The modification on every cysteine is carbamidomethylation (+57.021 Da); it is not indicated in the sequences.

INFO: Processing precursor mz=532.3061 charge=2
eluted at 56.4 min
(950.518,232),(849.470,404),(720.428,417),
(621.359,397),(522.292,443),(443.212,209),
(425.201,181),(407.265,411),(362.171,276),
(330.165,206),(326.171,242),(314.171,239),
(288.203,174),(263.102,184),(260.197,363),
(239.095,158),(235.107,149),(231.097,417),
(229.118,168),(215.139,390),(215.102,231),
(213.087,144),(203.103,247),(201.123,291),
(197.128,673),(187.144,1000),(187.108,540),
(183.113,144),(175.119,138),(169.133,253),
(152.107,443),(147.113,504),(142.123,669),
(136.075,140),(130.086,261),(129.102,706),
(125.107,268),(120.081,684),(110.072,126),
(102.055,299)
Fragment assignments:
- Imm-E, 102.055
- Imm-F, 120.081
- y1-H2O, 129.102
- y1-NH3, 130.086
- y1, 147.113
- int. VD-CO, 187.108
- a2, 187.144
- b2-H2O, 197.128
- int. EV-CO, 201.123
- int. TE-CO, 203.103
- int. TE-H2O, 213.087
- int. VD, 215.102
- b2, 215.139
- int. EV, 229.118
- int. TE, 231.097
- int. DF-CO, 235.107
- y2, 260.197
- int. DF, 263.102
- int. VVD, 314.171
- b3-H2O, 326.171
- int. TEV, 330.165
- int. VDF, 362.171
- y3, 407.265
- int. EVVD, 443.212
- y4, 522.292
- y5, 621.359
- y6, 720.428
- y7, 849.470
- y8, 950.518
Assignment: LTEVVDFLK
Chance of being right: 0.99
Could also be: none close
Modified residues: none; Elemental formula: C50H82N10O15; Precursor error: +1.4 ppm; Share of listed intensity explained: 80%; Bond coverage: 8 of 8; Neutral mass: 1062.598 Da; Peptide ends: one end was not made by the enzyme; Residues whose order the peaks leave open: none

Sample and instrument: The sample under study is from Synechococcus elongatus PCC 7942 = FACHB-805. The study examines how thylakoid membranes and photosynthetic complexes are formed in the cyanobacterium Synechococcus elongatus PCC 7942. Thylakoid biogenesis was modulated by light: cultures were grown 14 days under growth light or high light, then the high-light culture was moved to low light for 5 days. Thylakoid membrane proteomes were compared across these stages by label-free quantification. Sample details: strain: PCC 7942; material: isolated thylakoid membranes; genotype: wild type; medium: BG11; treatment: growth light (40 µmol photons m-2 s-1); time: 14 days. The proteins underwent trypsin digestion. Acquisition was done on Q Exactive.